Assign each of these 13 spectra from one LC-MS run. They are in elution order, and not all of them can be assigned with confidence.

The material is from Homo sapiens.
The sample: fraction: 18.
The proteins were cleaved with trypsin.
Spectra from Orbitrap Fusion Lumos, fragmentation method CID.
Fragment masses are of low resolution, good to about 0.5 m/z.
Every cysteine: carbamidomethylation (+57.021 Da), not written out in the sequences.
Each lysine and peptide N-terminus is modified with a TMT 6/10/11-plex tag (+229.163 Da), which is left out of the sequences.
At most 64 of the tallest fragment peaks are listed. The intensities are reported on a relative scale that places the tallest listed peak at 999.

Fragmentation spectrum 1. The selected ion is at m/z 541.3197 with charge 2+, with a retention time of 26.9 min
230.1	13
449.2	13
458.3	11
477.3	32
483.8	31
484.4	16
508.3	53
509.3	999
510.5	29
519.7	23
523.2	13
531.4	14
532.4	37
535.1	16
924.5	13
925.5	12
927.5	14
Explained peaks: 532.4 precursor-H2O^2+
Sequences that fit:
  EVHQALR [60%]

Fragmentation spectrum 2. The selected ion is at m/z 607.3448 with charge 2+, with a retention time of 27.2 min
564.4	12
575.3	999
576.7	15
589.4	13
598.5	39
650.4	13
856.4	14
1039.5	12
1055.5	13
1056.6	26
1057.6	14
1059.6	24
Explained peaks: 564.4 y3, 598.5 precursor-H2O^2+, 650.4 b4
Sequences that fit:
  GAYESTK [90%]
Monoisotopic mass: 1212.6756 Da | Intensity explained: 5%

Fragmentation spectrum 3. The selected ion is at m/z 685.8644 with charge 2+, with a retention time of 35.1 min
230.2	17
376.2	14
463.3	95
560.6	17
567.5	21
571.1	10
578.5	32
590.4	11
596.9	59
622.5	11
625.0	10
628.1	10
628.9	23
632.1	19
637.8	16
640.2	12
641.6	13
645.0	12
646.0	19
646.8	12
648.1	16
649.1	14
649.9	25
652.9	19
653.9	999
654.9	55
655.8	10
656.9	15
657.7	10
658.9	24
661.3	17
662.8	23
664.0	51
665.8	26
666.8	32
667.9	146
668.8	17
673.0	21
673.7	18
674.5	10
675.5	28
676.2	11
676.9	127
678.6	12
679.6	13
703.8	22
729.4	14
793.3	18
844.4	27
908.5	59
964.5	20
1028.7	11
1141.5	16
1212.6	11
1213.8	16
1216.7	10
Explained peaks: 463.3 y2, 578.5 y3, 675.5 y4-H2O, 676.9 precursor-H2O^2+, 908.5 b6
Sequences that fit:
  LSM(ox)TDDSK [90%]
Monoisotopic mass: 1369.7165 Da | Intensity explained: 14%

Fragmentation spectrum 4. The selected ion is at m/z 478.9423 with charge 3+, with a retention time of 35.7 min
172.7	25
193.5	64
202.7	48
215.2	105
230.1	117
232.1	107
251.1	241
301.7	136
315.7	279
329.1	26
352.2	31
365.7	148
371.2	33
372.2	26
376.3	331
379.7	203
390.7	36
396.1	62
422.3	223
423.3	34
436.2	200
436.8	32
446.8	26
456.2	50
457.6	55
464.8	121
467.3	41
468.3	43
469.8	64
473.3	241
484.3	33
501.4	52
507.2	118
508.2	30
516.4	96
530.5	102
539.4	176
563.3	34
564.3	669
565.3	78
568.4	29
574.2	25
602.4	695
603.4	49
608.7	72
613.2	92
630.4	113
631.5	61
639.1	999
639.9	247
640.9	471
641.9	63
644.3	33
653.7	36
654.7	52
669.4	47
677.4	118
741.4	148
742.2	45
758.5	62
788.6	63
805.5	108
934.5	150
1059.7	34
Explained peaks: 251.1 b2^2+, 315.7 b3^2+, 376.3 y1, 379.7 b4^2+, 436.2 b5^2+, 464.8 b6^2+, 484.3 b2-NH3, 501.4 b2, 507.2 y2, 508.2 y2 M+1, 516.4 y7-H2O^2+, 530.5 b7^2+, 564.3 y3, 565.3 y3 M+1, 602.4 a3, 630.4 b3, 631.5 b3 M+1, 677.4 y4, 741.4 b4-NH3, 742.2 b4-NH3 M+1, 758.5 b4, 805.5 y5, 934.5 y6
Sequences that fit:
  RDEQLGMK [99%]
Monoisotopic mass: 1433.8066 Da | Intensity explained: 49%

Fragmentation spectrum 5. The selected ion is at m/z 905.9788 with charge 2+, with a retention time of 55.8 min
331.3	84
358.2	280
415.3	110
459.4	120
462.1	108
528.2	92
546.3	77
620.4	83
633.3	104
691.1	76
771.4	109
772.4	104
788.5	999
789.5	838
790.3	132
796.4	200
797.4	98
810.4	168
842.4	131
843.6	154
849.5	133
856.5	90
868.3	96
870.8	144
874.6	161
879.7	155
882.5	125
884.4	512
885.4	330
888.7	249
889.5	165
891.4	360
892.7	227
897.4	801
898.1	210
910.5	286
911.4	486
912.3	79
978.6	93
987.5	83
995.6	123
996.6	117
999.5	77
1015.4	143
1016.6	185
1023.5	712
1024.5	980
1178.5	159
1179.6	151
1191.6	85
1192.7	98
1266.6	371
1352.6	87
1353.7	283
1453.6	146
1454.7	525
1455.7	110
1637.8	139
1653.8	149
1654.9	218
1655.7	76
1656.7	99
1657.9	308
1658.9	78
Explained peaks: 358.2 b1, 459.4 b2, 462.1 y4, 528.2 b3-H2O, 546.3 b3, 620.4 y6, 633.3 b4, 771.4 y8-NH3, 788.5 y8, 796.4 b5, 797.4 b5 M+1, 882.5 a6, 884.4 y9-NH3, 885.4 y9-NH3 M+1, 897.4 precursor-H2O^2+, 910.5 b6, 995.6 a7, 1023.5 b7, 1178.5 y11, 1191.6 b9, 1352.6 y13, 1453.6 y14
Sequences that fit:
  QTSSYNIPASASISR [99%]
Monoisotopic mass: 1809.9424 Da | Intensity explained: 39%

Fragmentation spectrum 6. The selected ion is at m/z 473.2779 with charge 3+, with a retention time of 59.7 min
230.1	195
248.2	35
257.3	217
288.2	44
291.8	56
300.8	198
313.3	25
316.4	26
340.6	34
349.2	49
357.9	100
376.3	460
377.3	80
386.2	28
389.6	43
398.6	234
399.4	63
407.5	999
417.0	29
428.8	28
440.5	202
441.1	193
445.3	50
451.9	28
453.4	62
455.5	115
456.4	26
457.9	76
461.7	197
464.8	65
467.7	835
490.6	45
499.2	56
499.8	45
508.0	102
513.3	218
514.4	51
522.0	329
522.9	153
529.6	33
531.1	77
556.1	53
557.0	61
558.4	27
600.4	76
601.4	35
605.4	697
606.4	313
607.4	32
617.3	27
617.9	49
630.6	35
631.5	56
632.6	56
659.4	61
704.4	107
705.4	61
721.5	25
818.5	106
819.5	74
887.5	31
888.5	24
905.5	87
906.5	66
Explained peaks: 257.3 y2^2+, 300.8 y3^2+, 357.9 y4^2+, 376.3 y1, 407.5 y5^2+, 464.8 y6^2+, 467.7 precursor-H2O^3+, 513.3 y2, 514.4 y2 M+1, 522.0 b7^2+, 600.4 y3, 601.4 y3 M+1, 605.4 b3, 606.4 b3 M+1, 704.4 b4, 705.4 b4 M+1, 818.5 b5, 887.5 b6-H2O, 905.5 b6
Sequences that fit:
  FLDVNSHK [99%]
Monoisotopic mass: 1416.8131 Da | Intensity explained: 62%

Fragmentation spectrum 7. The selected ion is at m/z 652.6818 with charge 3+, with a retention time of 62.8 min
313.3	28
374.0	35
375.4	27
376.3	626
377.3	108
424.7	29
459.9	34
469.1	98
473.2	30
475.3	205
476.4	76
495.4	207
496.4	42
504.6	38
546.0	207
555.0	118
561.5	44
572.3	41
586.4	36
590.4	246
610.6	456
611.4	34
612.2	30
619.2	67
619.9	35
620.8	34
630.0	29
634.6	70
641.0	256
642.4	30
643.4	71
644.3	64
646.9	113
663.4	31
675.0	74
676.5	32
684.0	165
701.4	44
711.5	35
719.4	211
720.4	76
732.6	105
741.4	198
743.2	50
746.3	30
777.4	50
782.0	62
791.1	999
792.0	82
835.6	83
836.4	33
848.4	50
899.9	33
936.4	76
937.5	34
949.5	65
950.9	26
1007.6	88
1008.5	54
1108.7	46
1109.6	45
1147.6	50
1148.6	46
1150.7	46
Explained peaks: 376.3 y1, 377.3 y1 M+1, 469.1 b7^2+, 475.3 y2, 476.4 y2 M+1, 495.4 b8-H2O^2+, 546.0 b9-H2O^2+, 555.0 b9^2+, 561.5 y8^2+, 572.3 y3-H2O, 590.4 y3, 610.6 b10-H2O^2+, 646.9 precursor-H2O^3+, 663.4 b4, 684.0 b11^2+, 701.4 y4-H2O, 719.4 y4, 720.4 y4 M+1, 732.6 b12-H2O^2+, 741.4 b12^2+, 791.1 b13^2+, 835.6 b6, 836.4 b6 M+1, 848.4 y5, 936.4 b7, 937.5 b7 M+1, 949.5 y6, 1007.6 b8, 1008.5 b8 M+1, 1108.7 b9
Sequences that fit:
  AFTNTATATEEDVK [99%]
Monoisotopic mass: 1955.0253 Da | Intensity explained: 75%

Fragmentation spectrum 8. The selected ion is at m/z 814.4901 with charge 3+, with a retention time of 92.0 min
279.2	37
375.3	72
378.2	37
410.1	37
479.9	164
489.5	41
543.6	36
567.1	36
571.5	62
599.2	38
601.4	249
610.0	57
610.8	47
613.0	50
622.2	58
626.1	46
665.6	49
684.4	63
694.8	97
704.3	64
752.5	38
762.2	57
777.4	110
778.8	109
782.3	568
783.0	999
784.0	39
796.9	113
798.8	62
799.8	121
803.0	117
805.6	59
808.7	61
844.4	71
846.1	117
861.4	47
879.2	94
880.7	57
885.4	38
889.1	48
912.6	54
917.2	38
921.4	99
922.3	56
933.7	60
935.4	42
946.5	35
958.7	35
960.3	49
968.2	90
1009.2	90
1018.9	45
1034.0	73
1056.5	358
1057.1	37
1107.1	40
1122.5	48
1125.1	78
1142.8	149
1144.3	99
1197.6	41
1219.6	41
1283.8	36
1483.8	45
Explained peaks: 479.9 y4^2+, 601.4 y3, 879.2 y11^2+, 921.4 b13^2+, 958.7 y4, 1056.5 y15^2+, 1483.8 b12
Sequences that fit:
  TPSGLLINSELEKPQK [98%]
Monoisotopic mass: 2440.4510 Da | Intensity explained: 17%

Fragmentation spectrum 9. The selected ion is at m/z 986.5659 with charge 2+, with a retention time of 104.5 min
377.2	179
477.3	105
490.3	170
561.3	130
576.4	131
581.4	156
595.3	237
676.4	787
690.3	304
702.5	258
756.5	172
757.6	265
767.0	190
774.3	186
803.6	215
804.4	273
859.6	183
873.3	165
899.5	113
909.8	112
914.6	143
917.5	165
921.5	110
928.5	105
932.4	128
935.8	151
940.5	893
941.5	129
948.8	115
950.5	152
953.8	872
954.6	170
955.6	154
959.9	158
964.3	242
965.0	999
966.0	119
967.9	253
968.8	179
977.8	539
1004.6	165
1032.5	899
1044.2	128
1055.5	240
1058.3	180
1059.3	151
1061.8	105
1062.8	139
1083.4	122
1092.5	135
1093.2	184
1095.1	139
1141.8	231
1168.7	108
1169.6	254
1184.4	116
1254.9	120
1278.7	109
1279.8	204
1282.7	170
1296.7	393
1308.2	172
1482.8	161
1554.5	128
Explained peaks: 377.2 b1, 477.3 y2, 490.3 b2, 561.3 b3, 576.4 y3, 676.4 b4, 690.3 y4, 803.6 y5, 804.4 b5, 899.5 b6-H2O, 917.5 b6, 940.5 y6, 941.5 y6 M+1, 977.8 precursor-H2O^2+, 1032.5 b7, 1055.5 y7, 1168.7 y8, 1169.6 b8, 1278.7 y9-H2O, 1282.7 b9, 1296.7 y9, 1482.8 y11
Sequences that fit:
  FIADQLDHLNVTK [99%]
Monoisotopic mass: 1971.1195 Da | Intensity explained: 44%

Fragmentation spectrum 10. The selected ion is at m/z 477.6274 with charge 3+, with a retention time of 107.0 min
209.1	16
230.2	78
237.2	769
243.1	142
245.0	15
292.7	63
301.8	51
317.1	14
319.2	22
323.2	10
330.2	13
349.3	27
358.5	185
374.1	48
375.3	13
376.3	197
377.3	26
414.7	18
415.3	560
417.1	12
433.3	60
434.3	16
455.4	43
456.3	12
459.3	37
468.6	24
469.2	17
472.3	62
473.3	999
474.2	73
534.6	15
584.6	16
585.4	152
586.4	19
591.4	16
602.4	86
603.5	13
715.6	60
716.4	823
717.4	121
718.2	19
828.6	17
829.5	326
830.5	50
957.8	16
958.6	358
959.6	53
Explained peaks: 237.2 y2^2+, 301.8 y3^2+, 349.3 y4-H2O^2+, 358.5 y4^2+, 376.3 y1, 377.3 y1 M+1, 415.3 b5^2+, 455.4 y2-H2O, 456.3 y2-H2O M+1, 472.3 b2, 473.3 y2, 474.2 y2 M+1, 585.4 b3, 586.4 b3 M+1, 602.4 y3, 603.5 y3 M+1, 715.6 y4, 716.4 b4, 717.4 b4 M+1, 829.5 b5, 830.5 b5 M+1, 958.6 b6
Sequences that fit:
  LEIMLEPK [90%]
  DEQINLLK [5%]
Another sequence also explains some of the peaks.
Monoisotopic mass: 1429.8620 Da | Intensity explained: 87%

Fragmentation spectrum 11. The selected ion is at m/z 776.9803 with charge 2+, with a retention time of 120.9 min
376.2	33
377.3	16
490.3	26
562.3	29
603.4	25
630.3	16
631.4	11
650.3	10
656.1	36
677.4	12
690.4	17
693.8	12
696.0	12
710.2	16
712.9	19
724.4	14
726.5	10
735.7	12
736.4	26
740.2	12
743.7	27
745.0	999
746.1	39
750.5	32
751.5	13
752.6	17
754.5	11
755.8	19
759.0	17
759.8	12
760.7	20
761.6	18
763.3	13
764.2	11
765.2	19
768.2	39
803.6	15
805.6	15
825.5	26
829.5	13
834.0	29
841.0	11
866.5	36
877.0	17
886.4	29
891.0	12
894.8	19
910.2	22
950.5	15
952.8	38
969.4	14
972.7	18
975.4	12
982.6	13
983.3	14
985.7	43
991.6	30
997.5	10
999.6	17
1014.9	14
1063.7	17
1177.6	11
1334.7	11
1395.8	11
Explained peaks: 376.2 y1, 490.3 b2, 562.3 y3, 603.4 b3, 750.5 b4, 751.5 b4 M+1, 768.2 precursor-H2O^2+, 991.6 b6
Sequences that fit:
  FLLM(ox)LQSVK [90%]
Monoisotopic mass: 1551.9464 Da | Intensity explained: 10%

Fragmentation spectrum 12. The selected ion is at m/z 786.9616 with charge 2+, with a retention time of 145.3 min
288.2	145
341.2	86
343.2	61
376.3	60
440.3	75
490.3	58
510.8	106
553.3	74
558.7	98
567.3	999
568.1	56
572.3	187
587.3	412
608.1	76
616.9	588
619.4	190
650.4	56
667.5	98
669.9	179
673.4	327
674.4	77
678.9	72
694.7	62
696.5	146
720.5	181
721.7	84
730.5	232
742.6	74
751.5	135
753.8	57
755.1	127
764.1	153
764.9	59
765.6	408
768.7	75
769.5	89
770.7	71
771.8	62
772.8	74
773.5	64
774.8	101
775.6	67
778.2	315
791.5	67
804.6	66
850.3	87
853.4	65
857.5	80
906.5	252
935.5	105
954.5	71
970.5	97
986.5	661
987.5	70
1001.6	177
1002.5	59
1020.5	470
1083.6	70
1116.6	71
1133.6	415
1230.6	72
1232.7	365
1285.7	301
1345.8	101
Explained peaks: 288.2 y2, 440.3 b2-NH3, 490.3 y4, 558.7 y10^2+, 572.3 b3, 667.5 b4-H2O, 769.5 b5-NH3 or y7-H2O, 778.2 precursor-H2O^2+, 857.5 b6, 970.5 b7, 1001.6 y9, 1002.5 y9 M+1, 1083.6 b8, 1116.6 y10, 1285.7 b10
Sequences that fit:
  NIDLTAIISDLR [90%]
Monoisotopic mass: 1571.9086 Da | Intensity explained: 18%

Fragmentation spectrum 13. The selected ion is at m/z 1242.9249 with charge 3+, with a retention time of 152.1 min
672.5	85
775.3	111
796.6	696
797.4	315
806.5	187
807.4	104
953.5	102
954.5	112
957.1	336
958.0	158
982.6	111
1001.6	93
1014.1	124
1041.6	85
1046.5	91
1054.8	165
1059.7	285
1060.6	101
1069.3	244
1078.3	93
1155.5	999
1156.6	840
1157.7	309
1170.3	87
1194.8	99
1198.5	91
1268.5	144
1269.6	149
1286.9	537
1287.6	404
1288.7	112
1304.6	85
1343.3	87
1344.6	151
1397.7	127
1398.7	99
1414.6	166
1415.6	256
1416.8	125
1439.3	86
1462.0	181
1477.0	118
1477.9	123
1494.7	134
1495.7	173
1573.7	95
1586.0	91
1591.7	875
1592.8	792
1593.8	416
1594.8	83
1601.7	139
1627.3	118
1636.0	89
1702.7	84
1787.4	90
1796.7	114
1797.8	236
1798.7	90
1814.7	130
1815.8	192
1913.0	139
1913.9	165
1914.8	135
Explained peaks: 775.3 y7, 796.6 y15^2+, 806.5 b5, 807.4 b5 M+1, 953.5 b6, 957.1 y18^2+, 1001.6 y9, 1155.5 y11 or b8, 1268.5 y12 or b9-H2O, 1269.6 b9-NH3, 1286.9 b21^2+ or y24^2+, 1344.6 y25^2+, 1397.7 y13, 1398.7 y13 M+1, 1414.6 b11, 1477.0 b25^2+, 1494.7 y14, 1573.7 y15-H2O, 1591.7 y15, 1592.8 y15 M+1, 1796.7 b14-H2O, 1797.8 b14-NH3 or y17-H2O, 1814.7 b14, 1815.8 y17, 1913.0 y18, 1913.9 y18 M+1
Sequences that fit:
  DFNSIFSDMGAWTLPSHPPELPGPESETPGER [90%]
Monoisotopic mass: 3725.7511 Da | Intensity explained: 52%